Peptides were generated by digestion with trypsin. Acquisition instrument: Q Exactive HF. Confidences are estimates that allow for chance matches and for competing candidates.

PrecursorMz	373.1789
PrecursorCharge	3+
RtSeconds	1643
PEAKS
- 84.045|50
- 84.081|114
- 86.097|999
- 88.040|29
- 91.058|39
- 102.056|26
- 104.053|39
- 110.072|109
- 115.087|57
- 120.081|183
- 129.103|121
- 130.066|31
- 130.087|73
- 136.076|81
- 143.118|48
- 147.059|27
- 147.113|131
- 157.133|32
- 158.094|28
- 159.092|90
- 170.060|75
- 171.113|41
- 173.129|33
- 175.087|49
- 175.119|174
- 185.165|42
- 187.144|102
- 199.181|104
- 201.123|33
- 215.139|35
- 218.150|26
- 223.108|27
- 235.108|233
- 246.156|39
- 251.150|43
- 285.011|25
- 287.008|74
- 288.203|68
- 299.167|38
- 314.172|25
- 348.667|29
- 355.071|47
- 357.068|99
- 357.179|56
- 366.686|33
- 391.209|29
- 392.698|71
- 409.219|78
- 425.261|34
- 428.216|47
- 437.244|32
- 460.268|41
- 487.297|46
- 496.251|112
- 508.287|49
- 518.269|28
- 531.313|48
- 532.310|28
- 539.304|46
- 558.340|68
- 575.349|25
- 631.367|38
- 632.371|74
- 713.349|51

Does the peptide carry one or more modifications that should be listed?
The answer is yes: propionamide on C5.

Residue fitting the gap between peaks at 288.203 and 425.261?
Subtraction gives 137.058, which matches the residue mass of histidine (H) (137.059).

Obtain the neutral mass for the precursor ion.
1116.515 Da, the result of (m/z minus 1.00728) times 3.

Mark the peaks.
175.119 [y1 +R] | 288.203 [y2 +L] | 425.261 [y3 +H] | 539.304 [y4 +N] | 713.349 [y5 +C[Propionamide]] | 357.179 [y5++] | 392.698 [y6++ +A] | 428.216 [y7++ +A] | 158.094 [y1-NH3] | 348.667 [y5-NH3++] | 88.040 [a1] | 235.108 [a2] | 251.150 [internal-HL] | 86.097 [imm. L/I] | 110.072 [imm. H] | 120.081 [imm. F]

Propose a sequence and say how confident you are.
1) DFAAC[Propionamide]NHLR: 90%

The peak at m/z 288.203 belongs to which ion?
That peak, m/z 288.203, is y2: the last 2 residues (LR), charge 1+.

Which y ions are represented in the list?
y1, y2, y3, y4, y5, y6 and y7.